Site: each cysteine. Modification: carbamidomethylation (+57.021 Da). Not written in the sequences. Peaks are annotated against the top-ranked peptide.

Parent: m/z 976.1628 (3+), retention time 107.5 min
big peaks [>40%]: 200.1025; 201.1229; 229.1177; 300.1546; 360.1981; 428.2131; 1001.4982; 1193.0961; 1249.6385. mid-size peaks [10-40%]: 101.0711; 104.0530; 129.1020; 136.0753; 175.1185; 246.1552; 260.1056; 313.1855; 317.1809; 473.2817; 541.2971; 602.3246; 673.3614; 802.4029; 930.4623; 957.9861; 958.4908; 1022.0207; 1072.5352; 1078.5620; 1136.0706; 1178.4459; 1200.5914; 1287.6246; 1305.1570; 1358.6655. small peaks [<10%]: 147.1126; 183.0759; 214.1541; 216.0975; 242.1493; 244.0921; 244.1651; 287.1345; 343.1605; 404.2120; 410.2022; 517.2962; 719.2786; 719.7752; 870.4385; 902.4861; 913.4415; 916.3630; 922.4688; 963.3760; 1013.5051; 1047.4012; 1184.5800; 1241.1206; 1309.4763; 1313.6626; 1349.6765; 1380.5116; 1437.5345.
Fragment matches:
imm. Q: 101.0711
y1-18: 129.1020
y1: 147.1126
internal-AQ: 200.1025
a2: 201.1229
internal-QI-28: 214.1541
b2: 229.1177
internal-QI: 242.1493
b3: 300.1546
internal-LAQ: 313.1855
internal-IND: 343.1605
y3: 404.2120
b4-18: 410.2022
b4: 428.2131
y4: 517.2962
b5: 541.2971
y7: 902.4861
y15^2: 922.4688
y16^2: 957.9861
y16^2 M+1: 958.4908
y17-17^2: 1013.5051
y17^2: 1022.0207
y18^2: 1078.5620
y19^2: 1136.0706
y20-17^2: 1184.5800
y20^2: 1193.0961
y21-17^2: 1241.1206
y21^2: 1249.6385
y22-17^2: 1305.1570
y22^2: 1313.6626
Top candidate: DLAQINDLQAQLEEANKEKQELQEK isolated at M+1, very likely
Mods: none
Chemical formula: C123H205N35O47
Theoretical neutral mass: 2924.4727 Da
Intensity explained: 56%
Bonds covered: 13 of 24
Taxon: Homo sapiens
Measured neutral mass: 2925.467 Da (M+1 peak)

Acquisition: Origin (species): Homo sapiens. Conditions of this sample: method: strong cation exchange fractionation; extract: strong cation exchange peptide fraction; fraction: SCX fraction 4. Enzymatic digestion was performed using trypsin. Frag. method: HCD.